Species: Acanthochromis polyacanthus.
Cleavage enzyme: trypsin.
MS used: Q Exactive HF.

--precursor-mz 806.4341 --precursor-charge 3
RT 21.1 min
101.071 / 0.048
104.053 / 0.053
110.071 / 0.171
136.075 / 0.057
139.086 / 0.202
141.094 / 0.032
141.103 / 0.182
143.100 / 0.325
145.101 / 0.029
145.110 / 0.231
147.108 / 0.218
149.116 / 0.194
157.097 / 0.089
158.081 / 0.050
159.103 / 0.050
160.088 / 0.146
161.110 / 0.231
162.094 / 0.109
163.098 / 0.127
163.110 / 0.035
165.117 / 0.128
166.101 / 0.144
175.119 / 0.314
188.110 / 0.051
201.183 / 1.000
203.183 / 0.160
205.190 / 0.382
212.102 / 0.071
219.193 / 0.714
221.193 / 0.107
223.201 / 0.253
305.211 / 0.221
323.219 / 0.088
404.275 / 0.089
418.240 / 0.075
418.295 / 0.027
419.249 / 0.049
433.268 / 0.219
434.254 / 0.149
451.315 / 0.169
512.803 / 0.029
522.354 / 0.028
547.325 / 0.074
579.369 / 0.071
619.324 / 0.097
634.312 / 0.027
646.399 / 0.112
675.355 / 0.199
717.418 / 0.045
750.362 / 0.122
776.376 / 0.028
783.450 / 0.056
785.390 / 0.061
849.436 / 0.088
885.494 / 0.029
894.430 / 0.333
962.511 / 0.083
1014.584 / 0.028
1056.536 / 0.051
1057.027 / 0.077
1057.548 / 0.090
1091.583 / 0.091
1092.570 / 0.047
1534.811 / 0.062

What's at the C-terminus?
R, arginine.

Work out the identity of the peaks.
immonium Q = 101.071, immonium M = 104.053, immonium Y = 136.075, y1 = 175.119, tag ion = 305.211, y4 = 418.240, b1 = 433.268, b3 = 619.324, y6 = 634.312, b4 = 750.362, b5 = 849.436, y8 = 894.430, b6 = 962.511, b7 = 1091.583

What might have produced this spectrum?
(+304.21)-QGEMVLEK(+304.21)PYSEATAR
Assignment confidence: 0.99
Competing matches: n/a

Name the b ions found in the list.
b1, b3, b4, b5, b6 and b7.

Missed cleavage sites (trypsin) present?
No missed cleavages.

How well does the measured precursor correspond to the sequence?
The mass error is -3.2 ppm, as the calculated m/z is 806.4367.